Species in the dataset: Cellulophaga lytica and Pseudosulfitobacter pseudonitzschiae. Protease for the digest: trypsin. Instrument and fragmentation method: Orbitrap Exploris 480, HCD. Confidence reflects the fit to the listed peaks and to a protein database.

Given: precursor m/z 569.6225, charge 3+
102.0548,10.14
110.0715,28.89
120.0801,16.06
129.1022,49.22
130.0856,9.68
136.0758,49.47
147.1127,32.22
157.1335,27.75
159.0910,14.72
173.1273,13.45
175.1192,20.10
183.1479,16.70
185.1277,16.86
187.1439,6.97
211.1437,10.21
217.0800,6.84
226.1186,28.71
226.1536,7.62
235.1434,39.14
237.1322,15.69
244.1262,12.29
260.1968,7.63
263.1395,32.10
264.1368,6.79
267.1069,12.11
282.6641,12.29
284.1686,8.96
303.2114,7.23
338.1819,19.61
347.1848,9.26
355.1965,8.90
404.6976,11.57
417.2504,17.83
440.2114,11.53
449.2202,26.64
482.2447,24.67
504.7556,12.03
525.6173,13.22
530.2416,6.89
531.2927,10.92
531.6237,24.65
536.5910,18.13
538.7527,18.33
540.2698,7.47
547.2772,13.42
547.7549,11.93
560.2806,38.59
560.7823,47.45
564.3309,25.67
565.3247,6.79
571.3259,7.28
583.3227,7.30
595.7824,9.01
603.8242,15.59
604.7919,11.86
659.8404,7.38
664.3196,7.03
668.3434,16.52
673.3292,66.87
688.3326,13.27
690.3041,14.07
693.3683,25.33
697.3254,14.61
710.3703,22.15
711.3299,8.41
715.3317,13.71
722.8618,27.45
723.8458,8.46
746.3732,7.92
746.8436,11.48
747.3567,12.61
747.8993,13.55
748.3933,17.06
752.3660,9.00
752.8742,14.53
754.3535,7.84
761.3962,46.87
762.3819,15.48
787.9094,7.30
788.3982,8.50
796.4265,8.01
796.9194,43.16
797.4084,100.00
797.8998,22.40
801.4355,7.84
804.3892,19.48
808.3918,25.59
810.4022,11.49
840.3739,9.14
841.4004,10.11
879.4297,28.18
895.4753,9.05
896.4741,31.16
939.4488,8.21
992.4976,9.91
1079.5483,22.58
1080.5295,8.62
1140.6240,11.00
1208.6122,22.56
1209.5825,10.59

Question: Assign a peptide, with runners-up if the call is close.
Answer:
* VYVHESIADEFNKR, very high

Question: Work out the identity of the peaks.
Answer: 175.1192 is y1; 303.2114 is y2; 417.2504 is y3; 564.3309 is y4; 282.6641 is y4^2+; 693.3683 is y5; 347.1848 is y5^2+; 808.3918 is y6; 404.6976 is y6^2+; 879.4297 is y7; 440.2114 is y7^2+; 992.4976 is y8; 1079.5483 is y9; 540.2698 is y9^2+; 1208.6122 is y10; 604.7919 is y10^2+; 673.3292 is y11^2+; 449.2202 is y11^3+; 722.8618 is y12^2+; 482.2447 is y12^3+; 804.3892 is y13^2+; 536.5910 is y13^3+; 263.1395 is b2; 715.3317 is b6; 338.1819 is y5-H2O^2+; 595.7824 is y10-H2O^2+; 664.3196 is y11-H2O^2+; 697.3254 is b6-H2O; 810.4022 is b7-H2O; 235.1434 is a2; 102.0548 is E immonium; 110.0715 is H immonium; 120.0801 is F immonium; 136.0758 is Y immonium